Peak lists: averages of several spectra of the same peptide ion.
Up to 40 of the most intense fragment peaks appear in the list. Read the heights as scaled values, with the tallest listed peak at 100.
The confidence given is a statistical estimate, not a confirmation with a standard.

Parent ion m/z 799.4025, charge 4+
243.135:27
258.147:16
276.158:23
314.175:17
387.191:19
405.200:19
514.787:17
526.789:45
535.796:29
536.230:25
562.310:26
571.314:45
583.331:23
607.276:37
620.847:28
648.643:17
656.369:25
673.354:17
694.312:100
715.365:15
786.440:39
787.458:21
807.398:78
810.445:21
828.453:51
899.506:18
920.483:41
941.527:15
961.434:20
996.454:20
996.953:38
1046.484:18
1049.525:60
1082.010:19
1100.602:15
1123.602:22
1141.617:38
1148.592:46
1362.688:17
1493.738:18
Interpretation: SITKDQIIE(co2)AVAAMSVMDVVELISAMEEK, probability 0.99
Modified residues: carboxylation on E9; Elemental formula: C136H232N32O49S3; Monoisotopic mass: 3193.5808 Da; Share of listed intensity explained: 49%; Backbone bonds with an ion: 12 of 28; Species: Escherichia coli; Residues the ladder does not order: S1-Q6, I8-V16, D18-V19, A25-M26, E28-K29
Matched peaks:
int EL	243.135
y2-H2O	258.147
y2	276.158
int DVV	314.175
y3-H2O	387.191
y3	405.200
y5	607.276
b6	673.354
y6	694.312
b7	786.440
y7	807.398
y8	920.483
y9	1049.525
y10	1148.592
y12	1362.688
y13	1493.738

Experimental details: Sample species: Escherichia coli. Frag. method: HCD.